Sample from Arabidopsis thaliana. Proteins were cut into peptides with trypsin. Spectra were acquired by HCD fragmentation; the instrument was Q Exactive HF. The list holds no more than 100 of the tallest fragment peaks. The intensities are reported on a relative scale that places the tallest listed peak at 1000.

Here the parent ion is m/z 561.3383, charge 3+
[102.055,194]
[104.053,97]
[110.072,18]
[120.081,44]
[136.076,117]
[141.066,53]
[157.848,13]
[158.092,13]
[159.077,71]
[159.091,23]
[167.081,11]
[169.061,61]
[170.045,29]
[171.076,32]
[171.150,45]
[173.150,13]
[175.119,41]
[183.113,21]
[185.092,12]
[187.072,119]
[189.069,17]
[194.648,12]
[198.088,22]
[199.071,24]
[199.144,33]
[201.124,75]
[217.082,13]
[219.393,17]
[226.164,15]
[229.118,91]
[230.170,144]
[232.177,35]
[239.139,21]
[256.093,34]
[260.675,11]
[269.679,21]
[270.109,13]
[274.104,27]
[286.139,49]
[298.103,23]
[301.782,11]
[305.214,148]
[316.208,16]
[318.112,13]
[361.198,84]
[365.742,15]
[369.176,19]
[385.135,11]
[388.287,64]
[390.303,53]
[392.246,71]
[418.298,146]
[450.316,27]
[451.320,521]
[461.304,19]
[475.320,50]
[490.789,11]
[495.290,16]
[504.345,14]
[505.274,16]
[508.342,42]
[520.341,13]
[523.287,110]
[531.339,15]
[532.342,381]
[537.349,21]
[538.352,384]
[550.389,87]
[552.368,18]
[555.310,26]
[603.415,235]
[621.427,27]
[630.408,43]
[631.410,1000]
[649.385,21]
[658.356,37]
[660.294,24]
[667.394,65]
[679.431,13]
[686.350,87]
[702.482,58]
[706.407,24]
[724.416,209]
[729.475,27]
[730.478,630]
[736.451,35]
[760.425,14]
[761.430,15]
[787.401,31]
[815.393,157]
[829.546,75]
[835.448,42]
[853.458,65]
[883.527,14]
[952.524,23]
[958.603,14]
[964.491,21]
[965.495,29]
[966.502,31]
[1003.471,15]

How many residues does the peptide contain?
Residues: 11.

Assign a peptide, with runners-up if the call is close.
[+304.2071]-LGGVVVEGESK[+304.2071] - 0.99

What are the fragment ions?
631.41 b4, 730.48 b5, 451.32 y1, 538.35 y2, 532.34 b3, 603.42 a4, 724.42 y4, 102.06 imm E, 305.21 tag ion, 418.30 b1, 187.07 int(EG), 229.12 int(VE), 201.12 int(VE-CO), 829.55 b6, 159.08 int(EG-CO), 853.46 y5, 667.39 y3, 169.06 int(EG-H2O), 702.48 a5, 390.30 a1, 475.32 b2, 286.14 int(VEG), 171.15 int(VV-CO), 835.45 y5-H2O, 256.09 int(GES-H2O), 199.14 int(VV), 274.10 int(GES), 706.41 y4-H2O, 199.07 int(ES-H2O), 952.52 y6, 269.68 y2^2, 649.39 y3-H2O, 226.16 y1^2, 504.35 a3, 520.34 y2-H2O, 217.08 int(ES), 260.68 y2-H2O^2

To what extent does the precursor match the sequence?
m/z calculated: 561.3375. Resulting error: +1.4 ppm.